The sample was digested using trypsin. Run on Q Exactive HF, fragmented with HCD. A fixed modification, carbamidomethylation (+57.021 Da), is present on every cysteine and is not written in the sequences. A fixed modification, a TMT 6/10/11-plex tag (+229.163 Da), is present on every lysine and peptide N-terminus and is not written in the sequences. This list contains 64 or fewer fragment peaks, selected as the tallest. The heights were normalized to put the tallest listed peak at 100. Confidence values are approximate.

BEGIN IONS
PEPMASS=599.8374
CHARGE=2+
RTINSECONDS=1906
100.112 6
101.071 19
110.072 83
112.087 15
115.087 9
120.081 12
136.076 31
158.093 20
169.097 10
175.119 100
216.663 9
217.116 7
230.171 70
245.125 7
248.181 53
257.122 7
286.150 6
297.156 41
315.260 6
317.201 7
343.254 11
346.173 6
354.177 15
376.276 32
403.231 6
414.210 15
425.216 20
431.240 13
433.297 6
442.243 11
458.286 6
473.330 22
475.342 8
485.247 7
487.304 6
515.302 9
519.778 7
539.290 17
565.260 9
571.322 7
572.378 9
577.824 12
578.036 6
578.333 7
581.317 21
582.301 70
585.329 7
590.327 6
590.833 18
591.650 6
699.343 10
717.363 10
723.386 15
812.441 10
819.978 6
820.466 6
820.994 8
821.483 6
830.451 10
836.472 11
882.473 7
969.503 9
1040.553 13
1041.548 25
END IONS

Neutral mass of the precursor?
(m/z − 1.00728) × 2 = 1197.660 Da.

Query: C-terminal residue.
R, arginine.

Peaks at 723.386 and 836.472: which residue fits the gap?
The spacing comes out at 113.086. That corresponds to leucine or isoleucine (L/I), residue mass 113.084.

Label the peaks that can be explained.
112.087 = imm. R-NH3 | 120.081 = imm. F | 158.093 = y1-NH3+ | 175.119 = y1+ | 230.171 = cleaved tag | 245.125 = y2-NH3+ | 317.201 = b1+ | 346.173 = y3-NH3+ | 590.833 = parent-H2O++ | 723.386 = b5+ | 836.472 = b6+ | 882.473 = y8+

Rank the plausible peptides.
SFTSALTSR, 98%

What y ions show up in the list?
y1 and y8.